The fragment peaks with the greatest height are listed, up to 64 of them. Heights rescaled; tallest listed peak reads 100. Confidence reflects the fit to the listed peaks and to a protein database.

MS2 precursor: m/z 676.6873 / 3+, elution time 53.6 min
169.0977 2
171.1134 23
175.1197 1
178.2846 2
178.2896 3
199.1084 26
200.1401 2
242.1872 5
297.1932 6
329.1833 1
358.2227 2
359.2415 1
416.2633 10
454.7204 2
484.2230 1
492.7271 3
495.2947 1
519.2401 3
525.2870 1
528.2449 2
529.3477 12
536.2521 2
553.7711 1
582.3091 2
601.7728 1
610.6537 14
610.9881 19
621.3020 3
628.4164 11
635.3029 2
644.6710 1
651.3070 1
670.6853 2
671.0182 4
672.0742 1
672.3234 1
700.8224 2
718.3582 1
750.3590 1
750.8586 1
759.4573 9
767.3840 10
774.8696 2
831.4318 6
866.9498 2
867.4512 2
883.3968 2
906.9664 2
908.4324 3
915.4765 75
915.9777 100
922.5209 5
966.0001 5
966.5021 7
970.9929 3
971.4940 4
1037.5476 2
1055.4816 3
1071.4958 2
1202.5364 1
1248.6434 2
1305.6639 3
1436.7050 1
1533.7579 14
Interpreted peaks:
mz,ion
175.1197,y1 +R
359.2415,y3 +LA
416.2633,y4 +G
529.3477,y5 +I
628.4164,y6 +V
759.4573,y7 +M
922.5209,y8 +Y
1037.5476,y9 +D
1248.6434,y11 +PN
1305.6639,y12 +G
1436.7050,y13 +M
1533.7579,y14 +P
767.3840,y14²⁺
831.4318,y15²⁺ +K
866.9498,y16²⁺ +A
915.4765,y17²⁺ +P
610.6537,y17³⁺
966.0001,y18²⁺ +T
199.1084,b2 +PT
495.2947,b5 +PAK
553.7711,b11²⁺
635.3029,b12²⁺ +Y
700.8224,b13²⁺ +M
750.3590,b14²⁺ +V
906.9664,y17-NH3²⁺
171.1134,a2
670.6853,p-H2O³⁺
671.0182,p-NH3³⁺
169.0977,internal PA
200.1401,internal AK
297.1932,internal PAK
525.2870,internal PAKPM
582.3091,internal PAKPMG
610.9881,y17³⁺+i
750.8586,b14²⁺+i
867.4512,y16²⁺+i
915.9777,y17²⁺+i
966.5021,y18²⁺+i
What it could be:
#1 PTPAKPMGPNDYMVIGLAR 0.99
Modified residues: none
Chemical formula: C90H146N24O25S2
Calculated monoisotopic mass: 2027.0332 Da
Intensity explained: 88%
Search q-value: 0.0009
Protein: PTS system mannose-specific EIIAB component (manX, P69799)
Measured neutral mass: 2027.040 Da
Cleavage: one end was not made by the enzyme
Stretches of unproven order: P9-N10, L17-A18

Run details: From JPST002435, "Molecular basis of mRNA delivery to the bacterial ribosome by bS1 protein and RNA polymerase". The material is from Escherichia coli. Experimental condition: fraction: peptide SEC fraction 8. Peptides were produced with trypsin as the protease. The instrument was Orbitrap Fusion Lumos, and the fragmentation method was HCD.